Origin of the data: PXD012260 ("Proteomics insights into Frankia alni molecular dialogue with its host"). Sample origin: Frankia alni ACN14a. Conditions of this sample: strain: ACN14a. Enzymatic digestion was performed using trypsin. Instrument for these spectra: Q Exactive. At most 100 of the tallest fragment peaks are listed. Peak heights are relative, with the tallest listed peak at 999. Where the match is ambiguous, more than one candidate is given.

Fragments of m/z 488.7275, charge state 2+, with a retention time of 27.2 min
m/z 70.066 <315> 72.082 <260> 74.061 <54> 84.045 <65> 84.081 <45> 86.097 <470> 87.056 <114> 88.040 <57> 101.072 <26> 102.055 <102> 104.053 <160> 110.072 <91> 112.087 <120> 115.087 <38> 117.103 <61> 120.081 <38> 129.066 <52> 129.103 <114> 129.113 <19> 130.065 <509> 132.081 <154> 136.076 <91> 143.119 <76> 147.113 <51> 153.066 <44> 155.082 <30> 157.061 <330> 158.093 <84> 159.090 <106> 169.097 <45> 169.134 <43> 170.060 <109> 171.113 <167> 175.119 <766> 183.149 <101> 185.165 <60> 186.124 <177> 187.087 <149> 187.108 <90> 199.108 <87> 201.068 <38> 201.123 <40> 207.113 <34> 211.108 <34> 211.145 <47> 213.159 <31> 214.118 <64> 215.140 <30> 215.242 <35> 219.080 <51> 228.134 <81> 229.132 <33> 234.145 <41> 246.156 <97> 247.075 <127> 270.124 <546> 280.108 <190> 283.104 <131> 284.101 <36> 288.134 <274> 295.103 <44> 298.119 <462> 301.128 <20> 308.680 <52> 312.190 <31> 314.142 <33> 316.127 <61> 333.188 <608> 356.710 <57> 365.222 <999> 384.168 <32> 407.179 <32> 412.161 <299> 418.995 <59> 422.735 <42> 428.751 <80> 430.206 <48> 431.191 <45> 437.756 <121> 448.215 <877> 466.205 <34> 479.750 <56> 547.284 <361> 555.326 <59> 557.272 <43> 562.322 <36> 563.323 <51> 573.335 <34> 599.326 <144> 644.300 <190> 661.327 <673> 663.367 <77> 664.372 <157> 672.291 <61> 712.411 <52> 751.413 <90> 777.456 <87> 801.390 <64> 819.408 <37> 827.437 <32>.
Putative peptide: EWNVDSAR - 99%
Elemental formula: C41H61N13O15
Calculated monoisotopic mass: 975.4410 Da
Precursor mass error: -0.6 ppm
Intensity explained: 42%
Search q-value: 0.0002
From protein: Polysaccharide biosynthesis protein with aminopeptidase-like domain (FRAAL6242, Q0RCG0)
Residues: 103-110
Organism: Frankia alni
Order not shown by the fragments: E1-W2
Ions assigned:
mz,ion
175.12,y1
246.16,y2
333.19,y3
448.22,y4
547.28,y5
661.33,y6
316.13,b2
158.09,y1-NH3
229.13,y2-NH3
430.21,y4-H2O
431.19,y4-NH3
644.30,y6-NH3
298.12,b2-H2O
412.16,b3-H2O
102.06,a1
288.13,a2
72.08,immonium V
84.05,immonium E-H2O
87.06,immonium N
88.04,immonium D
112.09,immonium R-NH3
129.11,immonium R
159.09,immonium W